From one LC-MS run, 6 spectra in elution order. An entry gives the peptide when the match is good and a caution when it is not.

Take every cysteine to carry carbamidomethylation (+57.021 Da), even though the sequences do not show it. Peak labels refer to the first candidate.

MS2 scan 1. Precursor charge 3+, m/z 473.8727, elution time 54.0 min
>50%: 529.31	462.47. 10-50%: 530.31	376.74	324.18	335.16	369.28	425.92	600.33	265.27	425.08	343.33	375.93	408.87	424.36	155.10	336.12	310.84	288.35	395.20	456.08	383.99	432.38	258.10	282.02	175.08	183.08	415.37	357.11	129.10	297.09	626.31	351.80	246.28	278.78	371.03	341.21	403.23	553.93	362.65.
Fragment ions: 175.08 y1 | 297.09 b2 | 369.28 y7++ | 383.99 b3 | 432.38 y4 | 462.47 y9++ | 529.31 y5 | 530.31 y5 M+1 | 600.33 y6
Assignment: ES[Phospho]SIGEHAPGAER
Match probability: 50%
Competing matches: ESS[Phospho]IGEHAPGAER, 45%
Localization is not certain.
Protein match: Inhibitor of glycogen debranching 1 (IGD1, P43598)

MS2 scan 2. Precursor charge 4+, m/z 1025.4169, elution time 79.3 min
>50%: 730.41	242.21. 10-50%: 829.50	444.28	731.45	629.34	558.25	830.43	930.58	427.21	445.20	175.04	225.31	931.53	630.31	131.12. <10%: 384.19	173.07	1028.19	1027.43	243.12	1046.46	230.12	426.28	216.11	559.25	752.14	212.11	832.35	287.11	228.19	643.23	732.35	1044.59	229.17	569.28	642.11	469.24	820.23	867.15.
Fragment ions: 175.04 y1 | 228.19 y2-H2O | 242.21 b2 | 426.28 y4-H2O | 427.21 y4-NH3 | 444.28 y4 | 445.20 y4 M+1 | 469.24 b4 | 558.25 y5 | 559.25 y5 M+1 | 629.34 y6 | 630.31 y6 M+1 | 730.41 y7 | 731.45 y7 M+1 | 829.50 y8 | 830.43 y8 M+1 | 930.58 y9 | 931.53 y9 M+1 | 1044.59 y10
Assignment: LQINDS[Phospho]DNDNDDNNNDNNKGDGNDDDNNTVTANPTAR
Match probability: 90%
Protein match: Uncharacterized protein YJR012C (YJR012C, P47087); Order not fixed by the main ion series: L1-Q2, I3-N4, D5-N27, P34-A36

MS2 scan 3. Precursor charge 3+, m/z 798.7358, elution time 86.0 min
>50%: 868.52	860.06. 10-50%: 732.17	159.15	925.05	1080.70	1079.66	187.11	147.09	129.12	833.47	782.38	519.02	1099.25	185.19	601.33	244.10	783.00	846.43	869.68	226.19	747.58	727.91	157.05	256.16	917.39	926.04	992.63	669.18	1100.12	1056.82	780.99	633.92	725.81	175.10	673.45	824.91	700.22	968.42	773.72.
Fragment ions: 129.12 y1-H2O | 147.09 y1 | 159.15 a2 | 187.11 b2 | 256.16 b3-H2O | 669.18 y11++ | 732.17 y13-H3PO4++ | 780.99 y13++ | 782.38 y14-H3PO4++ | 824.91 b16++ | 868.52 y16-H3PO4++ | 917.39 y16++ | 925.05 y17-H3PO4++ | 968.42 y18-H3PO4++ | 992.63 y8 | 1079.66 y9 | 1099.25 y21-H3PO4++
Assignment: VSSSSIATTGS[Phospho]QESFVARPFKK
Match probability: 85%
Competing matches: VSSSSIATTGSQES[Phospho]FVARPFKK, 10%
Localization is not certain.
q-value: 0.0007; Protein match: Kinesin-related protein SMY1 (SMY1, P32364); Order not fixed by the main ion series: V1-S2, S3-I6, A7-T9, G10-S11, Q12-E13, F15-V16, A17-K21

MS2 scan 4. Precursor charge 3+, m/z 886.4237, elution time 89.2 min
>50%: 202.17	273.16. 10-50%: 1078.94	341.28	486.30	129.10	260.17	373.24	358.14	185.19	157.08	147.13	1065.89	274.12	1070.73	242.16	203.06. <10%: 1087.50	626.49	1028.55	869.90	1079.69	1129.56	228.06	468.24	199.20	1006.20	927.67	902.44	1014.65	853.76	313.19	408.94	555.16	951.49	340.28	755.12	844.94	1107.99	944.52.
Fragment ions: 129.10 y1-H2O | 147.13 y1 | 202.17 b2 | 242.16 y2-H2O | 260.17 y2 | 273.16 b3 | 373.24 y3 | 486.30 y4 or a6 | 844.94 y15-H3PO4++ | 853.76 precursor-H3PO4+++ | 1028.55 y9-H3PO4 | 1087.50 y20-H3PO4++ | 1107.99 y19++ | 1129.56 y10-H3PO4
Assignment: SNAIGAQTQSNKETTS[Phospho]DNEDLLIK
Match probability: 35%
Competing matches: SNAIGAQTQSNKETT[Phospho]SDNEDLLIK, 20%; SNAIGAQT[Phospho]QSNKETTSDNEDLLIK, 15%; SNAIGAQTQS[Phospho]NKETTSDNEDLLIK, 10%
Localization is not certain.

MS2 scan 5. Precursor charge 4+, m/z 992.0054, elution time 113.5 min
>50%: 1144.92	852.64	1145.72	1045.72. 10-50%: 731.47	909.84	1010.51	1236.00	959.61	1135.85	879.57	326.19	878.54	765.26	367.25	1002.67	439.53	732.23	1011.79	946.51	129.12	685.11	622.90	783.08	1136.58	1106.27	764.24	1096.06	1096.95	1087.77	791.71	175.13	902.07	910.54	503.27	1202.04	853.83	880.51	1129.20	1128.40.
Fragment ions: 175.13 y1 | 731.47 y13++ or y20+++ | 765.26 b7 | 783.08 b14++ | 791.71 y6 | 852.64 y15++ | 878.54 y7 | 909.84 y16++ | 959.61 y17++ | 1002.67 b10-H3PO4 or y28-H3PO4+++ | 1010.51 y18++ | 1011.79 y27+++ | 1045.72 y19++ | 1096.06 y20++ | 1144.92 y21++
Assignment: TKPLPVEPAS[Phospho]PS[Phospho]ISLPTATVDNQPSGQVDSRPLHIR
Match probability: 35%
Competing matches: TKPLPVEPAS[Phospho]PSIS[Phospho]LPTATVDNQPSGQVDSRPLHIR, 30%; T[Phospho]KPLPVEPASPS[Phospho]ISLPTATVDNQPSGQVDSRPLHIR, 5%; T[Phospho]KPLPVEPASPSIS[Phospho]LPTATVDNQPSGQVDSRPLHIR, 5%
Localization is not certain.

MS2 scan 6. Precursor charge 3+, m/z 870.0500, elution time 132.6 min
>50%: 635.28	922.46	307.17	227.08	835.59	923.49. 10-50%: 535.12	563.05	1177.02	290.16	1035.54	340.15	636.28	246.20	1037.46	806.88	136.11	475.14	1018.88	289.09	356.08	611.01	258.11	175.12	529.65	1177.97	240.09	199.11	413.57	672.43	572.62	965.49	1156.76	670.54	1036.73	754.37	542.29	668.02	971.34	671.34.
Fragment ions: 136.11 Y immonium | 175.12 y1 | 246.20 y2 | 475.14 b5-H3PO4 | 635.28 y5 | 636.28 y5 M+1 | 672.43 b12-H2O++ | 922.46 y8 | 923.49 y8 M+1 | 1018.88 y18++ | 1035.54 y9 | 1036.73 y9 M+1 | 1037.46 b10-H3PO4
Assignment: TSCGS[Phospho]PCYAAPELVISAEPYEAR
Match probability: 60%
Competing matches: TS[Phospho]CGSPCYAAPELVISAEPYEAR, 15%; T[Phospho]SCGSPCYAAPELVISAEPYEAR, 10%
Localization is not certain.
Protein match: Fatty acyl-CoA synthetase and RNA processing-associated kinase 1 (FRK1, Q03002)

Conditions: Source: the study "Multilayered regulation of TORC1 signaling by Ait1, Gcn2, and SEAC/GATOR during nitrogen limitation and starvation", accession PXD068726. The sample was sourced from Saccharomyces cerevisiae. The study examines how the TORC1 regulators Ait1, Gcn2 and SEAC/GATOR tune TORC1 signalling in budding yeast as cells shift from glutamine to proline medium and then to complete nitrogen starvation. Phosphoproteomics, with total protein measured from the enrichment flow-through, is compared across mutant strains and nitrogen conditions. Proteins reduced/alkylated (TCEP, iodoacetamide), digested with LysC then trypsin, C18 desalted, phosphopeptides enriched with Ti(IV)-IMAC (flow-through kept for total protein); label-free LC-MS/MS on Orbitrap Fusion Lumos. The enzyme used for digestion was trypsin. Acquisition was done on Orbitrap Fusion Lumos. Fragments were measured at unit resolution, so match them within 0.5 m/z.